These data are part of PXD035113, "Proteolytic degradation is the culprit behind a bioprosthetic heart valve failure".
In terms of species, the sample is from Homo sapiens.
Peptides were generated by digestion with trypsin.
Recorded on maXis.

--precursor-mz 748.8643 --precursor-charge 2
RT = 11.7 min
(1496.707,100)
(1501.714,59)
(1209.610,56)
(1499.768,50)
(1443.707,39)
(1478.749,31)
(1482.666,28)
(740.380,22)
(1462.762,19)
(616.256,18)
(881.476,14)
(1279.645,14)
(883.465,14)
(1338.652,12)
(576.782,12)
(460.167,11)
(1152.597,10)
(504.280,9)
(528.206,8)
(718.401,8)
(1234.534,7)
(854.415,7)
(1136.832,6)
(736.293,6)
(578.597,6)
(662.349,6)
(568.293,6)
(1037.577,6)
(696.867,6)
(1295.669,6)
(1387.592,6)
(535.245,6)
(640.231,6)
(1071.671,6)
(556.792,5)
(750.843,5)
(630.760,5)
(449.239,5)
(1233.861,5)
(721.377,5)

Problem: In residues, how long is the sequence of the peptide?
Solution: It has 13 residues.

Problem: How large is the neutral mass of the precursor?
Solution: Using (m/z − 1.00728) × 2, the mass is 1495.714 Da.

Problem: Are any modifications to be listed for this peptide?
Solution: Yes, record carbamidomethylation on the N-terminus.

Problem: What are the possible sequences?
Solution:
1. (+57.02)-TEGDGVYTLNDKK	85%
2. none of these	15%

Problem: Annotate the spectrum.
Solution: y11 1209.610 | b6 616.256 | y7 881.476 | y12 1338.652 | b4 460.167 | y10 1152.597 | y4 504.280 | y6 718.401 | y10-NH3++ 568.293 | y9 1037.577

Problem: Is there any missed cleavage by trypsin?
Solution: Total missed: 1 (after K12).

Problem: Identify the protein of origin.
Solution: Haptoglobin (HP, P00738), residues 60 to 72; the same sequence is also encoded elsewhere (other genes: 1).

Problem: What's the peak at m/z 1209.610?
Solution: The annotation at m/z 1209.610 is y11, which stands for the last 11 residues (GDGVYTLNDKK), charge 1+.

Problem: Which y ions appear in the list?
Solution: y4, y6, y7, y9, y10, y11 and y12.